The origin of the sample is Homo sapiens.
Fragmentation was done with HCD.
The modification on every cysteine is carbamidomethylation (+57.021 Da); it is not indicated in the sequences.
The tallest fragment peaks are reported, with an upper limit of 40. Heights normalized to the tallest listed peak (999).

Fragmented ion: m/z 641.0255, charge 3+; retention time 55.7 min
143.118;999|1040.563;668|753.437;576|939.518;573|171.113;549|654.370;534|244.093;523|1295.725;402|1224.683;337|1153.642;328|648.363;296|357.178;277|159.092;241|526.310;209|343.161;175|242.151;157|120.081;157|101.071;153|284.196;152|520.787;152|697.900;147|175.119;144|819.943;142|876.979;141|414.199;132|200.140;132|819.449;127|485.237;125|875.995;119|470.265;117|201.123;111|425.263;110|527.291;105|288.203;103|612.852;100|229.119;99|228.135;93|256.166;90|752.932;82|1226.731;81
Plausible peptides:
* GLLDQVAALTWVQTHIR	0.99
Modified residues: none
Mass error: -1.8 ppm
Explained intensity: 91%
Cleavages seen: 14 of 16
Species: Homo sapiens
Stretches of unproven order: G1-L2, D4-Q5
Fragment ions:
- immonium Q, 101.071
- a2+, 143.118
- immonium W, 159.092
- b2+, 171.113
- y1+, 175.119
- int. QV-CO, 200.140
- int. LD-CO, 201.123
- int. QV, 228.135
- int. LD, 229.119
- int. VAA, 242.151
- int. DQ, 244.093
- int. AAL, 256.166
- b3+, 284.196
- y2+, 288.203
- int. DQV, 343.161
- int. LDQ, 357.178
- int. DQVA, 414.199
- y3+, 425.263
- y7++, 470.265
- y8++, 520.787
- y4+, 526.310
- y10++, 612.852
- y11++, 648.363
- y5+, 654.370
- y12++, 697.900
- y13-H2O++, 752.932
- y6+, 753.437
- y14++, 819.449
- y7+, 939.518
- y8+, 1040.563
- y9+, 1153.642
- y10+, 1224.683
- y11+, 1295.725